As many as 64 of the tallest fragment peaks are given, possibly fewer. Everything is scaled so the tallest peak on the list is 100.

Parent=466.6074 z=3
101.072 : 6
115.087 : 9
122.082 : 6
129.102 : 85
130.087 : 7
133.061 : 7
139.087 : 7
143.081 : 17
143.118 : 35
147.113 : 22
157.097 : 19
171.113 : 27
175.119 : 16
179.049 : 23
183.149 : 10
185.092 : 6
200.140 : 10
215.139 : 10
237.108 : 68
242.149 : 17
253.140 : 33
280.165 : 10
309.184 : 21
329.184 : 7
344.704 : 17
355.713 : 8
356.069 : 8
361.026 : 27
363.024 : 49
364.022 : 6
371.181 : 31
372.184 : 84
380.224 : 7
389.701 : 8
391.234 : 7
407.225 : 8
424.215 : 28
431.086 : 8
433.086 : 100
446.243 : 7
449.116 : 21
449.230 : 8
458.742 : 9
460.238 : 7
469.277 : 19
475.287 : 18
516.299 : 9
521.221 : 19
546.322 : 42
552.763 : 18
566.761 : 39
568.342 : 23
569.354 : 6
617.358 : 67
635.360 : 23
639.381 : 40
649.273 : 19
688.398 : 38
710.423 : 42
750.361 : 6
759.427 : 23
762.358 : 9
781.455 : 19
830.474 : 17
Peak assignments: y1-H2O at 129.102, y1-NH3 at 130.087, y1 at 147.113, int VAA at 242.149, y6(2+) at 309.184, int EAK at 329.184, y7(2+) at 344.704, b8(2+) at 355.713, y8(2+) at 380.224, b9(2+) at 391.234, y9-NH3(2+) at 407.225, b5 at 469.277, y4 at 475.287, y5 at 546.322, b6 at 568.342, y6 at 617.358, y14(2+) at 635.360, b7 at 639.381, y7 at 688.398, b8 at 710.423, y8 at 759.427, b9 at 781.455, y9 at 830.474
Shortlist: {"KPGSVVAAAAAEAKK": "99%"}
Chemical formula: C61H108N18O19
Calculated mass: 1396.8038 Da
From protein: Methyl-CpG-binding protein 2 (MECP2, P51608)
Location: 271-285
Protein's organism: Homo sapiens
Measured neutral mass: 1396.800 Da
Residues whose order the peaks leave open: P2-V5, E12-K14

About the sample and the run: Sample organism: Homo sapiens. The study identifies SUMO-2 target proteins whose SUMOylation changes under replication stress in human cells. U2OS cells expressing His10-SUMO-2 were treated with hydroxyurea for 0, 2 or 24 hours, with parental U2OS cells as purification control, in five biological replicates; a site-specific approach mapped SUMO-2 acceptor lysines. The sample: strain: U2OS; extract: His10-SUMO-2 conjugate purification (denaturing). Protease for the digest: trypsin. The technique used to fragment the peptides was HCD.